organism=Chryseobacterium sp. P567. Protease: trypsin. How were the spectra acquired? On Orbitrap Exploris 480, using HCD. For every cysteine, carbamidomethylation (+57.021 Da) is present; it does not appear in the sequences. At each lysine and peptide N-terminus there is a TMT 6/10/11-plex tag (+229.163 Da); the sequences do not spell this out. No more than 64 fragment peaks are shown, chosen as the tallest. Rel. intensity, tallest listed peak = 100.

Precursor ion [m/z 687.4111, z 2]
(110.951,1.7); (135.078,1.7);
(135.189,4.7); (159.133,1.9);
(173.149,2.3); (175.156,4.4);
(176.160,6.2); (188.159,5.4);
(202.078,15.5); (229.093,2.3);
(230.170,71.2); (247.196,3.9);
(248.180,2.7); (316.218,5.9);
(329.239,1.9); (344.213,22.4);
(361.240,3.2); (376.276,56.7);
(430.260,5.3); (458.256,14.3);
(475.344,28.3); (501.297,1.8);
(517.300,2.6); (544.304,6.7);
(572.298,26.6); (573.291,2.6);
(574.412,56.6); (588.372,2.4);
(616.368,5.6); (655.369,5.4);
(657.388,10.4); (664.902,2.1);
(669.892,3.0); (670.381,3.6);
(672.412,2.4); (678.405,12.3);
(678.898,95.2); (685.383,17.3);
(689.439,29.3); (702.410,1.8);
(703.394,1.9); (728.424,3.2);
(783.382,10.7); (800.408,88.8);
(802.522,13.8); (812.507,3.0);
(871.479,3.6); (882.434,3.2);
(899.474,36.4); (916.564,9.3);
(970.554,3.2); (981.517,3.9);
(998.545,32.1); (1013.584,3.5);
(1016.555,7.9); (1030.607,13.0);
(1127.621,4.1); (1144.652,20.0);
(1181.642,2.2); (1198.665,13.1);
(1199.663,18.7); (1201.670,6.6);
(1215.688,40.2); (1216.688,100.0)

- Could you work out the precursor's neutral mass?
  From (m/z − 1.00728) × 2 we get 1372.808 Da.

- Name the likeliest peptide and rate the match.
  NNNLDVVK [0.99]

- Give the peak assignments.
  p-NH3^2+ = 678.898; b5 = 800.408; cleaved tag = 230.170; y1 = 376.276; y3 = 574.412; b6 = 899.474; b7 = 998.545; y4 = 689.439; y2 = 475.344; b3 = 572.298; b1 = 344.213; b4 = 685.383; b2 = 458.256; y5 = 802.522; y7 = 1030.607; p-H2O^2+ = 678.405; b5-NH3 = 783.382; a4 = 657.388; y6 = 916.564; a3 = 544.304; a1 = 316.218; a2 = 430.260; b7-NH3 = 981.517; a6 = 871.479; y7-NH3 = 1013.584; a7 = 970.554; y4-NH3 = 672.412; int NN = 229.093